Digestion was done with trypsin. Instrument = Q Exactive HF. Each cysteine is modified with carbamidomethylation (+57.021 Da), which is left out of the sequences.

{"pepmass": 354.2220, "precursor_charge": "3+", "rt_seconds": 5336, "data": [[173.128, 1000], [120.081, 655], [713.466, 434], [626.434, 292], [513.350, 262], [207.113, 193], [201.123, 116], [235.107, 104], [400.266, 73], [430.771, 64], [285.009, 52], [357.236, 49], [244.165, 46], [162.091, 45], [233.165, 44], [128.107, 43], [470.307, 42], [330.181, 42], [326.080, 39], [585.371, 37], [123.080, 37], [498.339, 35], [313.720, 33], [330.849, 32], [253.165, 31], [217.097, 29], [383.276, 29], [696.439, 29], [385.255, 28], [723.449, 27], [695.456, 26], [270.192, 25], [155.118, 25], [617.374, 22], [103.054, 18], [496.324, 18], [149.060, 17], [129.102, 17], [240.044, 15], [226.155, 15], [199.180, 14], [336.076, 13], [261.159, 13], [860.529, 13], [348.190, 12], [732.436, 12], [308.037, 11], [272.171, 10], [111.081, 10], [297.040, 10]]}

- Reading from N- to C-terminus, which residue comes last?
  K, that is, lysine.

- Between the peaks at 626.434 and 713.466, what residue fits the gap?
  A residue mass of 87.032, that of serine (S), matches the observed gap of 87.032.

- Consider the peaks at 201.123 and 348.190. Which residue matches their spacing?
  With a residue mass of 147.068, phenylalanine (F) matches the gap of 147.067.

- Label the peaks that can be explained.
  244.165 y2 +PK
400.266 y3 +R
513.350 y4 +L
626.434 y5 +L
313.720 y5²⁺
713.466 y6 +S
357.236 y6²⁺
860.529 y7 +F
430.771 y7²⁺
201.123 b2 +SL
348.190 b3 +F
129.102 y1-H2O
226.155 y2-H2O
496.324 y4-NH3
695.456 y6-H2O
696.439 y6-NH3
330.181 b3-H2O
173.128 a2
207.113 FS-CO internal
217.097 FS-H2O internal
233.165 LF-CO internal
235.107 FS internal
261.159 LF internal
270.192 LR internal
383.276 LLR internal
470.307 SLLR internal
120.081 imm(F)

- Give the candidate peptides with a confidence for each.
    SLFSLLRPK (confidence 99%)

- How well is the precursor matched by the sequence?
  Referenced to the computed m/z of 354.2220, the error is +0.1 ppm.

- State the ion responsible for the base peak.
  The peak at m/z 173.128 is assigned to a2, which represents the first 2 residues (SL), charge 1+, minus CO.

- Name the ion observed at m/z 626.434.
  m/z 626.434 is due to y5, that is, the last 5 residues (LLRPK), charge 1+.

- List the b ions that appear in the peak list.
  b2 and b3.